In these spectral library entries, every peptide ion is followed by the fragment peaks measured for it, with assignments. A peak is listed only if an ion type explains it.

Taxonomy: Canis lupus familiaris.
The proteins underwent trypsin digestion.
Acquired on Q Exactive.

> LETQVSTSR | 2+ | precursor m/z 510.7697
175.119 : 49 y1 / 212.103 : 104 int. TQ-H2O / 215.139 : 731 a2 / 230.114 : 287 int. TQ / 243.134 : 601 b2 / 262.151 : 34 y2
330.179 : 49 y6-H2O²⁺ / 363.198 : 60 y3 / 381.195 : 31 y7-NH3²⁺ / 450.231 : 830 y4 / 549.299 : 790 y5 / 660.331 : 65 y6-NH3
677.357 : 332 y6 / 778.406 : 1000 y7 / 889.435 : 56 y8-H2O / 907.448 : 215 y8
Confidence: very high

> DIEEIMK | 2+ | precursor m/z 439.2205
129.102 : 79 y1-H2O / 130.085 : 68 y1-NH3 / 147.113 : 110 y1 / 201.123 : 1000 a2 / 229.118 : 83 b2 / 241.081 : 27 int. EE-H2O
243.133 : 19 int. IE / 259.093 : 95 int. EE / 278.153 : 137 y2 / 372.178 : 99 int. IEE / 391.239 : 58 y3 / 502.264 : 20 y4-H2O
520.278 : 29 y4 / 631.315 : 81 y5-H2O / 649.322 : 319 y5
Confidence: very high

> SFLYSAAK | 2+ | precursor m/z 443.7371
120.081 : 176 imm(F) / 129.102 : 108 y1-H2O / 130.086 : 18 y1-NH3 / 136.076 : 57 imm(Y) / 147.113 : 78 y1 / 200.139 : 16 y2-H2O
207.113 : 1000 a2 / 218.149 : 77 y2 / 235.108 : 194 b2 / 249.161 : 55 int. LY-CO / 277.155 : 19 int. LY / 289.188 : 66 y3
304.129 : 33 int. YSA-H2O / 322.140 : 16 int. YSA / 346.176 : 17 int. LYS-H2O / 348.192 : 10 b3 / 364.186 : 29 int. LYS / 376.218 : 154 y4
393.178 : 30 int. YSAA / 435.225 : 11 precursor-NH3²⁺ / 521.275 : 16 y5-H2O / 539.283 : 275 y5 / 634.350 : 11 y6-H2O / 652.367 : 428 y6
Confidence: very high

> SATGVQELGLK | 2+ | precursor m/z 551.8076
129.102 : 495 y1-H2O / 130.086 : 121 y1-NH3 / 131.082 : 811 a2 / 147.112 : 527 y1 / 159.076 : 1000 b2 / 173.091 : 82 int. AT
240.135 : 156 int. TGV-H2O / 258.144 : 115 int. TGV / 299.135 : 348 b4-H2O / 317.218 : 963 y3 / 430.302 : 295 y4 / 463.768 : 167 y9-H2O²⁺
499.286 : 122 y10-H2O²⁺ / 542.806 : 150 precursor-H2O²⁺ / 559.348 : 329 y5 / 669.392 : 175 y6-H2O / 670.381 : 356 y6-NH3 / 687.405 : 952 y6
786.471 : 482 y7 / 826.474 : 168 y8-NH3 / 843.492 : 932 y8 / 944.538 : 623 y9
Confidence: very high